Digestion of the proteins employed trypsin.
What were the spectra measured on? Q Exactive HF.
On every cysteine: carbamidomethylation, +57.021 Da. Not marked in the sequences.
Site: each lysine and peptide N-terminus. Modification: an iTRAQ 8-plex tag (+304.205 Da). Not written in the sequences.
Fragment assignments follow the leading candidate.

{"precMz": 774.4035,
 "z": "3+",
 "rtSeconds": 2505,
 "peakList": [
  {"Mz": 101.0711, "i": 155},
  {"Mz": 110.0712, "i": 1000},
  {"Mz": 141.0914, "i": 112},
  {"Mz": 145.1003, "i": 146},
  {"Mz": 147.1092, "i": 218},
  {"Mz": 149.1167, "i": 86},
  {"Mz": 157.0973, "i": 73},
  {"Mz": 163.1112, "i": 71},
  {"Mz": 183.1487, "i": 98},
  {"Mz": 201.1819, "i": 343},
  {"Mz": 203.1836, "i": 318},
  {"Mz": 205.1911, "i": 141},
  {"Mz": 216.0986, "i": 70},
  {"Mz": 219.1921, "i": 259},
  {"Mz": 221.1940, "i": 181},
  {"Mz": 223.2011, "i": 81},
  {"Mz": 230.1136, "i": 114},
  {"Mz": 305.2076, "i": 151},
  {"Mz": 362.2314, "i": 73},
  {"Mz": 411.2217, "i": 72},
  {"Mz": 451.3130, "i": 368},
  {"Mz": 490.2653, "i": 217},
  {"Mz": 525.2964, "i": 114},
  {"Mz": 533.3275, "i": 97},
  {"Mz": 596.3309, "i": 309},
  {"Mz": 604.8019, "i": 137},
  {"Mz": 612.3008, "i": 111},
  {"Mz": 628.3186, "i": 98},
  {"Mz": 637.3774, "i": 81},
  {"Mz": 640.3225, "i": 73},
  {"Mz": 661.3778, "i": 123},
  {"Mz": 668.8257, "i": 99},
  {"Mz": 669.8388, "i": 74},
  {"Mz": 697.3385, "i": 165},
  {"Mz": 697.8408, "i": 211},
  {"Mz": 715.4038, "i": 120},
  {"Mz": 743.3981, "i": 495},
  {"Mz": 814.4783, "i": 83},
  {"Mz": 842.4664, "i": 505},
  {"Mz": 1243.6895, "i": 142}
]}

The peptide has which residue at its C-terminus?
Residue: lysine (K).

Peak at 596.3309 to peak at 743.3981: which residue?
For a gap of 147.0672, the match is phenylalanine (F), with residue mass 147.0684.

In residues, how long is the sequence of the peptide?
The peptide has 15 residues.

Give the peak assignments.
- H immonium, 110.0712
- b5, 842.4664
- b4, 743.3981
- y1, 451.3130
- b3, 596.3309
- b6++, 490.2653
- Q immonium, 101.0711
- a4, 715.4038
- b2, 525.2964
- int(TQ), 230.1136
- b8++, 628.3186
- y3, 637.3774
- b9-H2O++, 669.8388
- b1, 362.2314

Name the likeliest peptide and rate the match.
GYAFVHFETQEAADK (prob. 99%)

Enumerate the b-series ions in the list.
b1, b2, b3, b4, b5, b6 and b8.